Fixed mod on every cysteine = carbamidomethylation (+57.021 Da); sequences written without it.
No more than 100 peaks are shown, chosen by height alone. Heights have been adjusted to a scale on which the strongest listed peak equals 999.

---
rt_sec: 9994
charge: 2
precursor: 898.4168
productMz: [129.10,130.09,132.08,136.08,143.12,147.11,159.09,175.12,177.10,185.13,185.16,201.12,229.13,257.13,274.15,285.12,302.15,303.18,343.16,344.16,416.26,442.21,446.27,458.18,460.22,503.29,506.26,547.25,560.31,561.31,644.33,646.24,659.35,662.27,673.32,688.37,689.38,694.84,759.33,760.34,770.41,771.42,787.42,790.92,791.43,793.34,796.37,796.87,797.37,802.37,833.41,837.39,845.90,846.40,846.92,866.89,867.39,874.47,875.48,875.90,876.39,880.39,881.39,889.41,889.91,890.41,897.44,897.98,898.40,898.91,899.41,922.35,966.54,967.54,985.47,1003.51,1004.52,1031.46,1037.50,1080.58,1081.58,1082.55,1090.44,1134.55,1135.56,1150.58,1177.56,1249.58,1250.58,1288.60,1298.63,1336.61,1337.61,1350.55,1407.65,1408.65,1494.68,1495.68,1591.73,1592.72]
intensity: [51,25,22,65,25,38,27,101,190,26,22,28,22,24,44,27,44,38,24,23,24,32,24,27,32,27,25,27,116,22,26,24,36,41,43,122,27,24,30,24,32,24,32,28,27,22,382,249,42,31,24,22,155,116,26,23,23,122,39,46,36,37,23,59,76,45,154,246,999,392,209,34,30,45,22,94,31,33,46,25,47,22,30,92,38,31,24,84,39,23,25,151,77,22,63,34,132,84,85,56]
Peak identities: 129.10 -> y1-H2O; 130.09 -> y1-NH3; 136.08 -> Y immonium; 147.11 -> y1; 159.09 -> W immonium; 446.27 -> y3; 644.33 -> y10++; 646.24 -> b5; 694.84 -> y11++; 759.33 -> b6; 760.34 -> b6 isotope; 889.41 -> parent-H2O++; 889.91 -> parent-NH3++; 890.41 -> parent-NH3++ isotope; 1037.50 -> y8; 1150.58 -> y9; 1350.55 -> b11
Suggested sequence: DEYTHLNYGQEWLK
Confidence in the match: 90%
Other possibilities: none found
Calculated monoisotopic mass: 1794.8213 Da; Error: -1.3 ppm; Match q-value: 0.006; Order not fixed by the main ion series: D1-Y3, N7-E11, W12-L13

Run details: Sample details: organism: Synechococcus; treatment: cyanophage infection. The peptides come from proteins digested with trypsin. The instrument in this experiment was Q Exactive; ions were fragmented by HCD.